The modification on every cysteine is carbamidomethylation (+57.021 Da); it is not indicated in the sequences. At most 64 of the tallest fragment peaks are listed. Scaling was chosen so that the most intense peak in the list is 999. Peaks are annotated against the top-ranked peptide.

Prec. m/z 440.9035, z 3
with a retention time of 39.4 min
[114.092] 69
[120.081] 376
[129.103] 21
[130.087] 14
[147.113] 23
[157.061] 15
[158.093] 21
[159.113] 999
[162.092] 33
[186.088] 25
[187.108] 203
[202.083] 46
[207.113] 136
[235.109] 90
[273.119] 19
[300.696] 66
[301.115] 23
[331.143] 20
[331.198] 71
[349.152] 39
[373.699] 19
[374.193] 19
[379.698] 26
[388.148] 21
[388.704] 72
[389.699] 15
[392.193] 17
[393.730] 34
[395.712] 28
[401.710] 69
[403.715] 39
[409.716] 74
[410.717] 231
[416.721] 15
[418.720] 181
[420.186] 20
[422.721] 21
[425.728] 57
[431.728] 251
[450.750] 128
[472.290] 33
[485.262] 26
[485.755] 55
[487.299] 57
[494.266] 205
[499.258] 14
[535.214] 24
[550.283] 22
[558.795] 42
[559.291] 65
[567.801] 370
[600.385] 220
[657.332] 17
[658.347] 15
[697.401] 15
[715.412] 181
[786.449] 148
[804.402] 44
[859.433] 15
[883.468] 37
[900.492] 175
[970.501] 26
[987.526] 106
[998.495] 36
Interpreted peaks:
y1	147.11
y3	331.20
y4	487.30
y5	600.39
y5^2+	300.70
y6	715.41
y7	786.45
y7^2+	393.73
y8	900.49
y8^2+	450.75
y9	987.53
y9^2+	494.27
y10^2+	567.80
b2	187.11
y1-H2O	129.10
y1-NH3	130.09
y6-H2O	697.40
y8-NH3	883.47
y9-NH3	970.50
y9-H2O^2+	485.26
y9-NH3^2+	485.76
y10-H2O^2+	558.80
y10-NH3^2+	559.29
a2	159.11
internal-NA-CO	158.09
internal-NA	186.09
internal-SN	202.08
internal-FS-CO	207.11
internal-FS	235.11
internal-SNA	273.12
internal-NAD	301.12
internal-FSN-H2O	331.14
internal-FSN	349.15
internal-SNAD	388.15
internal-FSNA	420.19
immonium F	120.08
Interpretation: SVFSNADLRPSK, 99%
Molecular formula: C57H93N17O19
Error: +4.0 ppm
Bond coverage: 9 of 11
Protein: Protein FAM200C (FAM200C, Q8IZ13)
Residues: 35-46
Organism: Homo sapiens
Observed mass: 1319.689 Da

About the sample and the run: Source species: Homo sapiens. Precursor fragmentation: HCD.